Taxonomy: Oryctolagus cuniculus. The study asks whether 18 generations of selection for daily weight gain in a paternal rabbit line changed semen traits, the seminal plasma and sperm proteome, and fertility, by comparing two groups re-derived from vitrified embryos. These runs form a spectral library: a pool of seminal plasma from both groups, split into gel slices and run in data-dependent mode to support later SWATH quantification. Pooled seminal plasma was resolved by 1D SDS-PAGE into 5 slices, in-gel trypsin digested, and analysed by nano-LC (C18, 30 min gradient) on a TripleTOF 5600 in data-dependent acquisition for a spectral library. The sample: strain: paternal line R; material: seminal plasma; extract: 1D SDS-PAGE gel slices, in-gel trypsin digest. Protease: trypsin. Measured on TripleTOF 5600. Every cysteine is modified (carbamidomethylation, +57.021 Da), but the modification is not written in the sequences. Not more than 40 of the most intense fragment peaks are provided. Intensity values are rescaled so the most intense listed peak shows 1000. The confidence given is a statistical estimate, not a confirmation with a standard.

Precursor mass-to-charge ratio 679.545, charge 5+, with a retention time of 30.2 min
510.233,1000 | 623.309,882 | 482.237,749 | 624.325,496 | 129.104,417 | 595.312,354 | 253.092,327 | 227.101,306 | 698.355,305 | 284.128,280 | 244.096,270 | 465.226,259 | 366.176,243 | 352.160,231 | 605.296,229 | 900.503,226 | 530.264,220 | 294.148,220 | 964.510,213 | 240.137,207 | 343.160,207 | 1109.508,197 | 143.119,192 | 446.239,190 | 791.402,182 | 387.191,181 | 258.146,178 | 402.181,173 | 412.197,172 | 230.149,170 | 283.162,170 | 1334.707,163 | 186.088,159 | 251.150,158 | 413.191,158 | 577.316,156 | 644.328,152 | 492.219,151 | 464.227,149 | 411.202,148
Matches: {"ASVDHIPAKGQESPEGQAAVSGLEASKDQVLM(ox)K": "60%", "something else": "40%"}
Measured neutral mass: 3392.689 Da
What each peak is:
129.104 → y1-H2O
230.149 → a3
240.137 → b3-H2O
258.146 → b3
294.148 → y2
343.160 → internal-DQV
352.160 → internal-VDH
366.176 → internal-DHI
482.237 → a5
492.219 → b5-H2O
510.233 → b5
605.296 → b6-H2O
623.309 → b6
791.402 → b8
964.510 → y8
1334.707 → y12